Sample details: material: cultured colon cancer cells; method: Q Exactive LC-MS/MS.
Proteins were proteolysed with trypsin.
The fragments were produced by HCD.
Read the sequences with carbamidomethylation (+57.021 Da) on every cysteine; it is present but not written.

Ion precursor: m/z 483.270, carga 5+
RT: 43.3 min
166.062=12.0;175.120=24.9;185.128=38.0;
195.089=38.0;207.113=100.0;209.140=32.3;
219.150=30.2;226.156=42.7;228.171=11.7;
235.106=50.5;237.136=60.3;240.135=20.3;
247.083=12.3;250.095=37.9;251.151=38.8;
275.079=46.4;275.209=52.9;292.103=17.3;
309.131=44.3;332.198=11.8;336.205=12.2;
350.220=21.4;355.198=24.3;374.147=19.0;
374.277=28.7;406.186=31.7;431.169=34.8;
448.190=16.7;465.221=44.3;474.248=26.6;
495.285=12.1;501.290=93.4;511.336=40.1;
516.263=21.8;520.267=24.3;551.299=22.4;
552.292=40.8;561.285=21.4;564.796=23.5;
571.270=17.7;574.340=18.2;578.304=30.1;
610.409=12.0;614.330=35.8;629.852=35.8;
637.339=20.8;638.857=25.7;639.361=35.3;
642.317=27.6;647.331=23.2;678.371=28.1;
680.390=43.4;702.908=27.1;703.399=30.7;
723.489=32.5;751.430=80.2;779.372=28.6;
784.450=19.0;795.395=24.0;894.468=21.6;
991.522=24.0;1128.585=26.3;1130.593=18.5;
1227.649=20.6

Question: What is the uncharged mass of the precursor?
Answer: 2411.314 Da = 5 × (m/z − 1.00728).

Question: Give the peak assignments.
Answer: y2+ 275.209, y3+ 374.277, y4+ 511.336, y5+ 610.409, y6+ 723.489, y10++ 574.340, y11++ 638.857, y12++ 702.908, y13++ 751.430, y13+++ 501.290, b3+ 309.131, b5+ 465.221, b6+ 578.304, y11-H2O++ 629.852, b3-NH3+ 292.103, b6-NH3+ 561.285, b7-H2O+ 647.331, int VHV 336.205, int HLV 350.220, int PKE 355.198, y11++ iso1 639.361

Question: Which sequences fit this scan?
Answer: NGHVGISFVPKETGEHLVHVKK
ID confidence: very strong, 99%
Close rivals: n/a

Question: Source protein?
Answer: Filamin-A (FLNA, P21333), residues 2004 to 2025.

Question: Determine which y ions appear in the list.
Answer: y2, y3, y4, y5, y6, y10, y11, y12 and y13.

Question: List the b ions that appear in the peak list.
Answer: b3, b5 and b6.

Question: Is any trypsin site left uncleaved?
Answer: 2 skipped, after K11 and K21.